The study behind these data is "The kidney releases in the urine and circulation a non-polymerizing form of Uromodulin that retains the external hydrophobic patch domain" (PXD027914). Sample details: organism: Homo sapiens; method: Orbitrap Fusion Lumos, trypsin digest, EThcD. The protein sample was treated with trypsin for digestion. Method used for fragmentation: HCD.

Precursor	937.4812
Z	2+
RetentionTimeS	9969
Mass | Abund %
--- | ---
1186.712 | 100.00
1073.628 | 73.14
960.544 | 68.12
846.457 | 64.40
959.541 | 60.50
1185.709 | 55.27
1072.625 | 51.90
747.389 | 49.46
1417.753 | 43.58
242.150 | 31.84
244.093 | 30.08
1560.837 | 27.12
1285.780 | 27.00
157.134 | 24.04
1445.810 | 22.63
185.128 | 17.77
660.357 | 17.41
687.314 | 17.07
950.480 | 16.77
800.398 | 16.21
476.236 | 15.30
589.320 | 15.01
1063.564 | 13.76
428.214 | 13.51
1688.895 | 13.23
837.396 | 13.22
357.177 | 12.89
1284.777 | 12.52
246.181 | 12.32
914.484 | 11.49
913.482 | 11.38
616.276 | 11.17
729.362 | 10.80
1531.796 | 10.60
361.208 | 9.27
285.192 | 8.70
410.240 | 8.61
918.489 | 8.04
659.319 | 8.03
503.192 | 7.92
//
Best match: DQVNPGSLILSAEMMLR - very likely
Error: +2.2 ppm | Matched intensity: 12% | Backbone bonds with an ion: 6 of 16 | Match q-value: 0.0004
Fragment assignments: 837.396 [y7]; 950.480 [y8 +L]; 1063.564 [y9 +I]; 1417.753 [y13]; 1531.796 [y14 +N]; 244.093 [b2 +DQ]